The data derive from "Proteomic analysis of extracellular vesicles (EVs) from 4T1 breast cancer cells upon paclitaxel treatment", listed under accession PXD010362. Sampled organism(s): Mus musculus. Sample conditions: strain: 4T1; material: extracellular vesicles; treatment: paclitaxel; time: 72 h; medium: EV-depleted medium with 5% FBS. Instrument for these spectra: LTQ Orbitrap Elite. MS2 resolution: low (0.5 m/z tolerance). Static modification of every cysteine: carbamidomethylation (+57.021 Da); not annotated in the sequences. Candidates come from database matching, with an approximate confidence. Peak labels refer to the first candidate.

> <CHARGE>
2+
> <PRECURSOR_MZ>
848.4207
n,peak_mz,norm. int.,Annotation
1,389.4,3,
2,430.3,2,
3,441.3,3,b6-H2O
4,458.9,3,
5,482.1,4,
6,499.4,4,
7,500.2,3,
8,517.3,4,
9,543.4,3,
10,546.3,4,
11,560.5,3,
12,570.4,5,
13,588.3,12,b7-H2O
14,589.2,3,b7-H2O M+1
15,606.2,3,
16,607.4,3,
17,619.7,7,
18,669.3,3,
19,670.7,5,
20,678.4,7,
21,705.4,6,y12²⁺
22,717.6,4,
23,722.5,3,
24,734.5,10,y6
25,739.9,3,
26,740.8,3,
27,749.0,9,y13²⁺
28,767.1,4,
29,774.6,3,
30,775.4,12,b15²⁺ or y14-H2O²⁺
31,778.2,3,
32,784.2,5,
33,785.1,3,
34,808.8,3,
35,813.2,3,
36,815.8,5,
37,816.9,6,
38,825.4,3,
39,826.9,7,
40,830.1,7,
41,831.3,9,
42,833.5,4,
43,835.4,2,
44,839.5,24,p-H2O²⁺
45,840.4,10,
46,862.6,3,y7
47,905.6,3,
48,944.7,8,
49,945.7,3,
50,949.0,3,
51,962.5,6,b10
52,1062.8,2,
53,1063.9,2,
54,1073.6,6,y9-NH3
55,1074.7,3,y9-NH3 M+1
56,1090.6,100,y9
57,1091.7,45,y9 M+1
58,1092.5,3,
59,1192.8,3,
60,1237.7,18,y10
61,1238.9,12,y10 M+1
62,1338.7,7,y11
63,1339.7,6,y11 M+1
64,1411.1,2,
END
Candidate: AGASATFPMQCSALRK (prob. 0.99)
Modifications: only the fixed ones; Elemental formula: C71H118N22O22S2; Precursor error: +2.1 ppm; Share of listed intensity explained: 61%; Backbone bonds with an ion: 7 of 15; From protein: Eukaryotic translation initiation factor 5A-1 (Eif5a, P63242); Protein positions: 12-27; Protein's organism: Mus musculus; Residues whose order the peaks leave open: A1-A3, P8-M9, C11-K16